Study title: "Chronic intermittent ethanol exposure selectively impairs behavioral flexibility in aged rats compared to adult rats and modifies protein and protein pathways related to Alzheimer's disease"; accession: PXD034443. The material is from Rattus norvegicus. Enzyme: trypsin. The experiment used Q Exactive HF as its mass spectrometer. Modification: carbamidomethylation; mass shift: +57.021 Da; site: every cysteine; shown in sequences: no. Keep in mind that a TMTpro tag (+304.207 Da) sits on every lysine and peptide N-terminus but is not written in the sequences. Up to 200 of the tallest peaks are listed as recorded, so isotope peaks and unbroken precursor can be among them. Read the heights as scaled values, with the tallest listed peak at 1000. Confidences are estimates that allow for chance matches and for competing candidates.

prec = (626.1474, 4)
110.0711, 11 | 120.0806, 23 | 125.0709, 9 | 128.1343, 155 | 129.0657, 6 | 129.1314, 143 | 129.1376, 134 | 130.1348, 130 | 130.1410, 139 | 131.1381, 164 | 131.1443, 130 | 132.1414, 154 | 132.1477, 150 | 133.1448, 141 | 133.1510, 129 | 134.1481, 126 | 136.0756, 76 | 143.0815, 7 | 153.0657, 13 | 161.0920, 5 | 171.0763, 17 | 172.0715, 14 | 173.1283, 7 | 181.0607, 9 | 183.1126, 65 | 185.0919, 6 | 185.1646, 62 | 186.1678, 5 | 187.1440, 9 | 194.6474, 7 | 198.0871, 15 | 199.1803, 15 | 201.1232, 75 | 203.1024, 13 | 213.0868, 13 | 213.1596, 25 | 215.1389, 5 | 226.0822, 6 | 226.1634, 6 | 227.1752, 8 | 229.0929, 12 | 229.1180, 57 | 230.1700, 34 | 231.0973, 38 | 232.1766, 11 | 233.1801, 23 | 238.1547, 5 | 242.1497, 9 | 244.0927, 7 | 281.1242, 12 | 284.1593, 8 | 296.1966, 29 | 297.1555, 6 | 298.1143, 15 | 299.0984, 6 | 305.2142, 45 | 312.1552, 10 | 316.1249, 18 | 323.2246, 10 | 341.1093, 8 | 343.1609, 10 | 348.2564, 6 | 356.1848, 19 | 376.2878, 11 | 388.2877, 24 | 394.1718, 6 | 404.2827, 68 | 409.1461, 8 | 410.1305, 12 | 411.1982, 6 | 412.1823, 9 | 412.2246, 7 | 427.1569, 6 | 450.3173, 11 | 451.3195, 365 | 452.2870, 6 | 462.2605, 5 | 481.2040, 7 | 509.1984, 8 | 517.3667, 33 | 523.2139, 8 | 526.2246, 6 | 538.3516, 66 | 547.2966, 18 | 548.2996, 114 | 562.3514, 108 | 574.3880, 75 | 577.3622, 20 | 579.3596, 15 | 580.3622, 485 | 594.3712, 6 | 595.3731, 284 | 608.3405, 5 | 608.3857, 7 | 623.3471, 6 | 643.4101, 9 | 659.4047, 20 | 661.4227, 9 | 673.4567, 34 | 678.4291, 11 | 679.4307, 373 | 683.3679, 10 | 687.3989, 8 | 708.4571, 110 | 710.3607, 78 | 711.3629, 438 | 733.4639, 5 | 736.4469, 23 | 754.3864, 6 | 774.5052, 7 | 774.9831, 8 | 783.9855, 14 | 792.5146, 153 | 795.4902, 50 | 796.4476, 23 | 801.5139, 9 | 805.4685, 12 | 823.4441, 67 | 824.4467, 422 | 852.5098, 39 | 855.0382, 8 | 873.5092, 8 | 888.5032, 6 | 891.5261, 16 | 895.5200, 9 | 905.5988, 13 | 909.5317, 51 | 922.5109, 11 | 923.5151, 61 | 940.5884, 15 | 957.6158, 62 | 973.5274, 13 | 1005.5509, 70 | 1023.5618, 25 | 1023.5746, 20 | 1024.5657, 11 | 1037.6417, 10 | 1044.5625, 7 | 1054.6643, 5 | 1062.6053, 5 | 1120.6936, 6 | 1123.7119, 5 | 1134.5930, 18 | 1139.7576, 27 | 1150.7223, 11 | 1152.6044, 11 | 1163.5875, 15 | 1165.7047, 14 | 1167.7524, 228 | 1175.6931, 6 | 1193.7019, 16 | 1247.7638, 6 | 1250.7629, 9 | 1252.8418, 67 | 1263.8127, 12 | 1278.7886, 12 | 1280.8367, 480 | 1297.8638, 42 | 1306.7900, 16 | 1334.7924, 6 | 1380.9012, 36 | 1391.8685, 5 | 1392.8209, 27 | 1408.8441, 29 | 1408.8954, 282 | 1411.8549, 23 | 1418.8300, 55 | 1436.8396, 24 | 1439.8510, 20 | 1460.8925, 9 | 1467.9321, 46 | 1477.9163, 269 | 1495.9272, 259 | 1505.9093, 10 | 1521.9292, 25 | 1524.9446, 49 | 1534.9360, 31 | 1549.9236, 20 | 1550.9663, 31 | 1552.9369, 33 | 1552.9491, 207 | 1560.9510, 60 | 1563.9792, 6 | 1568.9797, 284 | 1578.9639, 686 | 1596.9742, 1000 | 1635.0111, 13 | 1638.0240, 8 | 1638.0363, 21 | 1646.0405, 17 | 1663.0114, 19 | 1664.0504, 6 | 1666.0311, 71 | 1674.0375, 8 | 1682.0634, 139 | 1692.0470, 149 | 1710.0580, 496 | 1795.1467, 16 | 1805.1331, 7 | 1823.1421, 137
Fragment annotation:
451.3195	y1+ +K
226.1634	y1++
580.3622	y2+ +E
679.4307	y3+ +V
792.5146	y4+ +I
905.5988	y5+ +I
404.2827	b1+ +V
517.3667	b2+ +L
574.3880	b3+ +G
673.4567	b4+ +V
801.5139	b5+ +Q
957.6158	b6+ +R
1054.6643	b7+ +P
1167.7524	b8+ +L
1280.8367	b9+ +L
1408.8954	b10+ +Q
1495.9272	b11+ +S
1596.9742	b12+ +T
1710.0580	b13+ +I
1823.1421	b14+ +I
562.3514	y2-H2O+
661.4227	y3-H2O+
774.5052	y4-H2O+
659.4047	y9-NH3++
940.5884	b6-NH3+
1037.6417	b7-NH3+
1150.7223	b8-NH3+
1263.8127	b9-NH3+
1391.8685	b10-NH3+
1477.9163	b11-H2O+
1578.9639	b12-H2O+
1692.0470	b13-H2O+
1805.1331	b14-H2O+
376.2878	a1+
1139.7576	a8+
1252.8418	a9+
1380.9012	a10+
1467.9321	a11+
1568.9797	a12+
1682.0634	a13+
1795.1467	a14+
185.1646	int. IV-CO
187.1440	int. TI-CO
199.1803	int. LL-CO
201.1232	int. VE-CO
213.1596	int. IV
215.1389	int. TI
227.1752	int. LL
229.1180	int. VE
242.1497	int. LQ
452.2870	int. PLLQ
305.2142	whole tag
128.1343	reporter
129.1314	reporter
129.1376	reporter
130.1348	reporter
130.1410	reporter
131.1381	reporter
131.1443	reporter
132.1414	reporter
132.1477	reporter
133.1448	reporter
133.1510	reporter
134.1481	reporter
186.1678	int. IV-CO M+1
Rank 1: VLGVQRPLLQSTIIVEK (prob. 0.99)
PTMs: only the fixed ones
Formula: C102[13C]14H203N25[15N]4O30
Theoretical neutral mass: 2500.5602 Da
Error: +0.1 ppm
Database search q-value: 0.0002
Organism: Rattus norvegicus
Order not fixed by the main ion series: none